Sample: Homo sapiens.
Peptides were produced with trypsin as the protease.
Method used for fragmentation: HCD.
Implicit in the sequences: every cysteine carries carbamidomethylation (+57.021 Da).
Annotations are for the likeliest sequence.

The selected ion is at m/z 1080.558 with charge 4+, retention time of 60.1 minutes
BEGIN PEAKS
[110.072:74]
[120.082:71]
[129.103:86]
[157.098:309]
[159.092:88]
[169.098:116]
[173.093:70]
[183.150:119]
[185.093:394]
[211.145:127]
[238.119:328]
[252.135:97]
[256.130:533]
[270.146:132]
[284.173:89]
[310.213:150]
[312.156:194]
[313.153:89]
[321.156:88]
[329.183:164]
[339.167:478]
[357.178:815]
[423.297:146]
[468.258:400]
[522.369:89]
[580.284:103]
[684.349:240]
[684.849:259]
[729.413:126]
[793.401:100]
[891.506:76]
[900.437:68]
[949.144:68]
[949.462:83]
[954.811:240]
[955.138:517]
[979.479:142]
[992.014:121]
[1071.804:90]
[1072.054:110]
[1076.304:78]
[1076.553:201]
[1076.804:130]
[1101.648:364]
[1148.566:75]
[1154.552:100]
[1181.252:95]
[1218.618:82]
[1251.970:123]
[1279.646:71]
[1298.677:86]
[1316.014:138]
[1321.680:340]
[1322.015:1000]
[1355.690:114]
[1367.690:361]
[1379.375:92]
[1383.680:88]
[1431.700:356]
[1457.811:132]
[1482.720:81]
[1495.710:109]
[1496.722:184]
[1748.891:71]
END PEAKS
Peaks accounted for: 284.17: y2, 468.26: y4, 793.40: y7, 979.48: y8, 1367.69: y11, 684.35: y11²⁺, 1482.72: y12, 1431.70: y23²⁺, 954.81: y23³⁺, 1218.62: y30³⁺, 1321.68: y33³⁺, 185.09: b2, 256.13: b3, 357.18: b4, 1457.81: b14, 729.41: b14²⁺, 129.10: y1-H2O, 238.12: b3-H2O, 339.17: b4-H2O, 157.10: a2, 329.18: a4, 1076.30: prec-NH3⁴⁺, 169.10: internal PA, 173.09: internal AT, 183.15: internal PI-CO, 211.15: internal PI, 252.14: internal PAT-H2O, 270.15: internal PAT, 310.21: internal PIV, 423.30: internal PIVL, 522.37: internal PIVLV, 110.07: imm H, 120.08: imm F, 159.09: imm W, 684.85: y11²⁺ iso1, 955.14: y23³⁺ iso1, 1076.55: prec-NH3⁴⁺ iso1, 1076.80: prec-NH3⁴⁺ iso2, 1322.02: y33³⁺ iso1
Best candidate: SPATPIVLVKQGHEPPTFIGWFFTWDPYKWTSHPSHK
Conf.: fairly high
Mods: none; Chemical formula: C209H292N50O51; Calculated monoisotopic mass: 4318.1793 Da; Explained intensity: 77%; Source protein: Villin-like protein (VILL, O15195); Protein positions: 681-717; Species: Homo sapiens; Precursor neutral mass: 4318.203 Da; Order not fixed by the main ion series: S1-P2, P5-V7, L8-E14, P15-W25, P27-K29, T31-H33, P34-S35, H36-K37